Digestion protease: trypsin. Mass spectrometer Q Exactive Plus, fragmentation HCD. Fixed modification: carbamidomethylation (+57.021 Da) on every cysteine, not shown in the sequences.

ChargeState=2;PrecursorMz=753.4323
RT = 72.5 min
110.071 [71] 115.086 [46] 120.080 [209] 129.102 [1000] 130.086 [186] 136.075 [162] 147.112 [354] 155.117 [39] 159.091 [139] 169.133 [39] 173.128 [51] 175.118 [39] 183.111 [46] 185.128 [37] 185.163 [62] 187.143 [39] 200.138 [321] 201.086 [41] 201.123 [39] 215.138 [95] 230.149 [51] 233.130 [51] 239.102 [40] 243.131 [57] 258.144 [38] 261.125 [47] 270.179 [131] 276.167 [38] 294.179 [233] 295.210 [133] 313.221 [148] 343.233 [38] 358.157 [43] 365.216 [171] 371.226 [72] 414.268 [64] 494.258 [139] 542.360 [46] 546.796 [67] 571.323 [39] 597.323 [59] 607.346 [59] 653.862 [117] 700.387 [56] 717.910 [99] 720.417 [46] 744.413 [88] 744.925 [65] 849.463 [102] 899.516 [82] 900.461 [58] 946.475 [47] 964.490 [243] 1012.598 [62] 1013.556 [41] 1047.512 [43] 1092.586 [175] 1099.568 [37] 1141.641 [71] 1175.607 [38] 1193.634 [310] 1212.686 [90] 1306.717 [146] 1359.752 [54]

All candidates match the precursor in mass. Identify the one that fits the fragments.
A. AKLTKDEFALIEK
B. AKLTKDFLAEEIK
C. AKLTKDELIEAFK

Choose C, AKLTKDELIEAFK. Matched b and y ions per candidate: 16 for A, 15 for B and 24 for C.

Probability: 0.99
Interpreted peaks: 147.112: y1; 294.179: y2; 365.216: y3; 494.258: y4; 607.346: y5; 849.463: y7; 964.490: y8; 1092.586: y9; 546.796: y9++; 1193.634: y10; 597.323: y10++; 1306.717: y11; 653.862: y11++; 717.910: y12++; 200.138: b2; 313.221: b3; 414.268: b4; 542.360: b5; 899.516: b8; 1012.598: b9; 1141.641: b10; 571.323: b10++; 1212.686: b11; 1359.752: b12; 129.102: y1-H2O; 130.086: y1-NH3; 276.167: y2-H2O; 946.475: y8-H2O; 183.111: b2-NH3; 295.210: b3-H2O; 187.143: internal LT-CO; 201.086: internal EA; 215.138: internal LT; 230.149: internal TK; 243.131: internal EL; 343.233: internal KLT; 358.157: internal DEL; 120.080: imm(F)